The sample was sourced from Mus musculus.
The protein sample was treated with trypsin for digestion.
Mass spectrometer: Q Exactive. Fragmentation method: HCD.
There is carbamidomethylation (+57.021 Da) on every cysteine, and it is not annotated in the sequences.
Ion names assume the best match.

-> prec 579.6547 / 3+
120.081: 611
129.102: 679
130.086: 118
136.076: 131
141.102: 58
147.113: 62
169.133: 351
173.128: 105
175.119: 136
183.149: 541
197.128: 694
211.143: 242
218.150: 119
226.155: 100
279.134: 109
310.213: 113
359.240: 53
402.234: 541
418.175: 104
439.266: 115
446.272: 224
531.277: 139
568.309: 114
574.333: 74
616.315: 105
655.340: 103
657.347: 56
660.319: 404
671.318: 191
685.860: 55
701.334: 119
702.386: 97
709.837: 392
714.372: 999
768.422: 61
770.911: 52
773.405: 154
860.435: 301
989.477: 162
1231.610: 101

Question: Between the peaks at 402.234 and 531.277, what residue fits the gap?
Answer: Gap: 129.043 | Match: glutamate (E) | Residue mass: 129.043

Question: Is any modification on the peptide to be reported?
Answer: Yes - a diglycine remnant of ubiquitin on K6.

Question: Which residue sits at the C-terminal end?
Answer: Lysine, i.e. K.

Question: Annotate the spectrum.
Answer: [(147.113, "y1 +K"), (218.150, "y2 +A"), (402.234, "y4 +PS"), (531.277, "y5 +E"), (660.319, "y6 +E"), (773.405, "y7 +I"), (860.435, "y8 +S"), (989.477, "y9 +E"), (1231.610, "y10 +K[GG]"), (616.315, "y10^2"), (714.372, "y12^2 +PV"), (770.911, "y13^2 +I"), (197.128, "b2 +VP"), (310.213, "b3 +I"), (129.102, "y1-18"), (130.086, "y1-17"), (169.133, "a2"), (183.149, "internal PI-28"), (211.143, "internal PI"), (439.266, "internal PVK[GG]"), (568.309, "internal PVK[GG]E"), (655.340, "internal PVK[GG]ES"), (768.422, "internal PVK[GG]ESI")]

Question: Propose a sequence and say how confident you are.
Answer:
#1 VPIPVK[GG]ESIEEPSAK 99%

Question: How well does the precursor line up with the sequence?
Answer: Theoretical m/z = 579.6525, thus error = +3.8 ppm.

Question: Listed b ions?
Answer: b2 and b3.

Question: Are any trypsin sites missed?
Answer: None were missed.